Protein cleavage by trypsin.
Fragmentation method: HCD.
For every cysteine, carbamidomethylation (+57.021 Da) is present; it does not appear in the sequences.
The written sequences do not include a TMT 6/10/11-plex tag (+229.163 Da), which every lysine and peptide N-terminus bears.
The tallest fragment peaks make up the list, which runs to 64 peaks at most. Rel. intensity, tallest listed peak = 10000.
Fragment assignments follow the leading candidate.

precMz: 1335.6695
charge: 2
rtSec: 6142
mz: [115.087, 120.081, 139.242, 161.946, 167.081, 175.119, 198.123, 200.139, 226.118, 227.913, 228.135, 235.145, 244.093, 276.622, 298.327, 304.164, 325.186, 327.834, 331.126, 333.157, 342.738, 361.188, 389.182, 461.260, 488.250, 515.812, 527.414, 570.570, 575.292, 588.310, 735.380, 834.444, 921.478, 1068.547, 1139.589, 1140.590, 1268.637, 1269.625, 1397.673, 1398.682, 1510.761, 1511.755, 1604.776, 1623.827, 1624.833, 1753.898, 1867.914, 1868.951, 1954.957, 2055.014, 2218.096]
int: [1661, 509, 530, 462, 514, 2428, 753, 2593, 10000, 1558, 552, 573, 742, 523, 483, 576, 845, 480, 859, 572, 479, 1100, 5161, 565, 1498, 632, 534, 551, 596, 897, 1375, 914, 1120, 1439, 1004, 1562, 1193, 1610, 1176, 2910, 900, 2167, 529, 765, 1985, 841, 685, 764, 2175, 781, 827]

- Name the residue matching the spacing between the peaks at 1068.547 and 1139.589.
  Between the peaks lies a gap of 71.042, matching alanine (A), for which the residue mass is 71.037.

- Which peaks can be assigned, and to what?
  175.119: y1 +R
304.164: y2 +E
588.310: y5 +GQV
735.380: y6 +F
834.444: y7 +V
921.478: y8 +S
1068.547: y9 +F
1139.589: y10 +A
1268.637: y11 +E
1397.673: y12 +E
1510.761: y13 +L
1623.827: y14 +L
331.126: internal SNE
333.157: internal FGQ
120.081: imm. F

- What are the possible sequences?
    PQYVSNELLEEAFSVFGQVER, 90%

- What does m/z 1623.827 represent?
  The ion y14 gives the peak at m/z 1623.827; it corresponds to the last 14 residues (LLEEAFSVFGQVER), charge 1+.

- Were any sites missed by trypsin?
  No.

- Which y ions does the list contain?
  y1, y2, y5, y6, y7, y8, y9, y10, y11, y12, y13 and y14.